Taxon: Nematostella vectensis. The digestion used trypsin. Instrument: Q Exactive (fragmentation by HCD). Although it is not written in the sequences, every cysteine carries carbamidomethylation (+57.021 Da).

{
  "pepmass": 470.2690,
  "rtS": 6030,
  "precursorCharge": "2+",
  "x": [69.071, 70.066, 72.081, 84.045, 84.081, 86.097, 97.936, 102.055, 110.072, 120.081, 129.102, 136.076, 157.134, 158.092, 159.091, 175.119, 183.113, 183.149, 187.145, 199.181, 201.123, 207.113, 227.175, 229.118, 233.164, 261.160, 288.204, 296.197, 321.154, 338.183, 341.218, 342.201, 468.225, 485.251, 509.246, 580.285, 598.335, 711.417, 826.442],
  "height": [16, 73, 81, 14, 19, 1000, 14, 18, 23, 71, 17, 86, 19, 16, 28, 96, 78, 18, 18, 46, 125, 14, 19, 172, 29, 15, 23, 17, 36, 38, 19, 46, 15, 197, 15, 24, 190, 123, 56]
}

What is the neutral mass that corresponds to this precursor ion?
Applying (m/z − 1.00728) × 2 yields 938.523 Da.

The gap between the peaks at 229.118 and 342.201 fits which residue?
That is a gap of 113.083, so it matches leucine or isoleucine (L/I) (residue mass 113.084).

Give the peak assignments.
175.12 -> y1; 338.18 -> y2; 485.25 -> y3; 598.34 -> y4; 711.42 -> y5; 826.44 -> y6; 229.12 -> b2; 342.20 -> b3; 158.09 -> y1-NH3; 321.15 -> y2-NH3; 468.23 -> y3-NH3; 201.12 -> a2; 199.18 -> internal IL-CO; 227.18 -> internal IL; 233.16 -> internal LF-CO; 261.16 -> internal LF; 86.10 -> immonium L/I; 120.08 -> immonium F; 136.08 -> immonium Y

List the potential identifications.
LDILFYR
Probability: 99%

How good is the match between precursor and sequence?
Calculated m/z 470.2686 implies an error of +1.0 ppm.

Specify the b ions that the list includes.
b2 and b3.